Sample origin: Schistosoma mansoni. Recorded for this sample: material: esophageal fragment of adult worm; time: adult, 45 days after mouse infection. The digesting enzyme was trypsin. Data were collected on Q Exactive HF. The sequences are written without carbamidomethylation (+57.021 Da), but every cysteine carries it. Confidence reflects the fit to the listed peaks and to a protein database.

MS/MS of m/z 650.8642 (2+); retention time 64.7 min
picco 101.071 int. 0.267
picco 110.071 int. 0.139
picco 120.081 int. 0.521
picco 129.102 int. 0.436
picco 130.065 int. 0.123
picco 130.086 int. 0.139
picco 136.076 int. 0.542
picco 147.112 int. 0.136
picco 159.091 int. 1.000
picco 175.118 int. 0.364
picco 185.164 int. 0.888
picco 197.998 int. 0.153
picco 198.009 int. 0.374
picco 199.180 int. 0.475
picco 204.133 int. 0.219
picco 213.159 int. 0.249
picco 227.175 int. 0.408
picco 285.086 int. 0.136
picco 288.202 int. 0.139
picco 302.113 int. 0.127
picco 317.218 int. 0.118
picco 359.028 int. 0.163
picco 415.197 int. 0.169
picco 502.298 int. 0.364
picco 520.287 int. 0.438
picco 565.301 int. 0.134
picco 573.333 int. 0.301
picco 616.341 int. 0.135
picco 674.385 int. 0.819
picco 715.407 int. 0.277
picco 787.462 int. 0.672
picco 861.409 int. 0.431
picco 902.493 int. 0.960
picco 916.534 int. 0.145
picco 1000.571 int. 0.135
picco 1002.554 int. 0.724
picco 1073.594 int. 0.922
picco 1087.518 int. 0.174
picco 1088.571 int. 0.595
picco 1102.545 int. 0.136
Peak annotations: {"y1": 147.112, "y2": 204.133, "y3": 317.218, "y5": 502.298, "y6": 573.333, "y7": 674.385, "y8": 787.462, "y9": 902.493, "y10": 1088.571, "b2": 213.159, "y1-H2O": 129.102, "y1-NH3": 130.086, "a2": 185.164, "int WD": 302.113, "int LWD": 415.197, "immonium Q": 101.071, "immonium W": 159.091}
Sequence: VLWDLTAGQLGK (confidence 0.99)
Chemical formula: C60H97N15O17; Monoisotopic mass: 1299.7187 Da; Mass error: -3.7 ppm; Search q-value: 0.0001; Protein: Neuroendocrine differentiation factor, putative (G4LYN1); Location: 166-177; Stretches of unproven order: V1-L2, G8-Q9